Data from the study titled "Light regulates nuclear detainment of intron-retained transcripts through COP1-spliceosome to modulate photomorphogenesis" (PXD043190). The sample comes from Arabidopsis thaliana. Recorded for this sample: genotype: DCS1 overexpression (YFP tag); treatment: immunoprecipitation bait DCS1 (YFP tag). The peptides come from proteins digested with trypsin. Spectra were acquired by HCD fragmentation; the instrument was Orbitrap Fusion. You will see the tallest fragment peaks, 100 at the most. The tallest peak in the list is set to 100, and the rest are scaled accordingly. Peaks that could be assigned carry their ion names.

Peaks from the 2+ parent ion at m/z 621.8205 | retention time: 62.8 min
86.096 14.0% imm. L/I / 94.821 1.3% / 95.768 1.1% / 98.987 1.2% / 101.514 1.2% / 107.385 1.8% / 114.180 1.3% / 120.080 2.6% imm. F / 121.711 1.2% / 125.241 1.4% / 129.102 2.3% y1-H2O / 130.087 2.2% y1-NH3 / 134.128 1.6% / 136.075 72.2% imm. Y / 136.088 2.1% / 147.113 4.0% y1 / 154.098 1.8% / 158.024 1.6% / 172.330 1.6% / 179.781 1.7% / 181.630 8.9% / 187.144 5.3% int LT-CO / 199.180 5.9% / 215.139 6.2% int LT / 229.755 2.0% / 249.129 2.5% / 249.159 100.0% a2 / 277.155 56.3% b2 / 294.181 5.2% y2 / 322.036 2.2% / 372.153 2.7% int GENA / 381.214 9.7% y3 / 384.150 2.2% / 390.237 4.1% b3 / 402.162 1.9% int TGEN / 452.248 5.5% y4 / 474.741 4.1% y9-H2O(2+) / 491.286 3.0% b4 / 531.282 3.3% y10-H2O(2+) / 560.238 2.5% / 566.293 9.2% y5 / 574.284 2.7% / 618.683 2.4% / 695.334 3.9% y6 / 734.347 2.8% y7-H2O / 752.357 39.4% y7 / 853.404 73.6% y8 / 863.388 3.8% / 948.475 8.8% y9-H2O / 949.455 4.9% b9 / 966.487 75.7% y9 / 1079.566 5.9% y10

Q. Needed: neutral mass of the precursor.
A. 1241.626 Da, obtained as 2 × (m/z − 1.00728).

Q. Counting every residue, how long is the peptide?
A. 11 amino acid residues.

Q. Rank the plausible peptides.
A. YLLTGENASFK (confidence 99%)